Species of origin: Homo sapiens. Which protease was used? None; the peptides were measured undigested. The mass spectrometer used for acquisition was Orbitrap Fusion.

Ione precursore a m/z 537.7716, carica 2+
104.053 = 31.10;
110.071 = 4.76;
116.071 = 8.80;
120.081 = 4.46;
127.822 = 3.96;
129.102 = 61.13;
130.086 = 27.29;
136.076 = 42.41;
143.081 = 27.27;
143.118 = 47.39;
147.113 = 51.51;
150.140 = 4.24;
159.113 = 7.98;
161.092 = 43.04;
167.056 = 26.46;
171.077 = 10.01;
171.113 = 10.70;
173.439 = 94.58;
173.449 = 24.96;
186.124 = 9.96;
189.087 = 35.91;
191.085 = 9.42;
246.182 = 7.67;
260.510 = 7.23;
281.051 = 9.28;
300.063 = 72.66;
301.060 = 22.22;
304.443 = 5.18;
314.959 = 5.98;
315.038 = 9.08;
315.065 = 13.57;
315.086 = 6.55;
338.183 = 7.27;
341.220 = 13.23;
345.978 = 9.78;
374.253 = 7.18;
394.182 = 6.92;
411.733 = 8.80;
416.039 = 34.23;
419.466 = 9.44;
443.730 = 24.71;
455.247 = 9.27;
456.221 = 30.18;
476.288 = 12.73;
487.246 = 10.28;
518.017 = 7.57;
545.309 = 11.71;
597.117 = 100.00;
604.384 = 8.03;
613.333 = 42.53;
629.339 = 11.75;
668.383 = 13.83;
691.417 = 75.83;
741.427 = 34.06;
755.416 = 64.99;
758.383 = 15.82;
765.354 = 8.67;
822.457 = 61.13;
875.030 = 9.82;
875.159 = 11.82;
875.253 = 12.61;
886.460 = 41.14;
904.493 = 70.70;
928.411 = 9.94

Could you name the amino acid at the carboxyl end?
Lysine (K).

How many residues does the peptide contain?
It contains 9 residues.

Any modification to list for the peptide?
Yes, this peptide has oxidation on M6.

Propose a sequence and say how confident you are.
- TSMSKM[+15.9949]FVK, confident

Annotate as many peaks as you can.
104.053	imm. M
120.081	imm. F
129.102	y1-H2O
130.086	y1-NH3
147.113	y1
161.092	a2
171.077	b2-H2O
189.087	b2
246.182	y2
394.182	internal M[+15.9949]FV
411.733	y7-CH4SO²⁺
443.730	y7²⁺
455.247	y8-CH4SO²⁺
476.288	y4-CH4SO
487.246	y8²⁺
604.384	y5-CH4SO
668.383	y5
691.417	y6-CH4SO
755.416	y6
822.457	y7-CH4SO
886.460	y7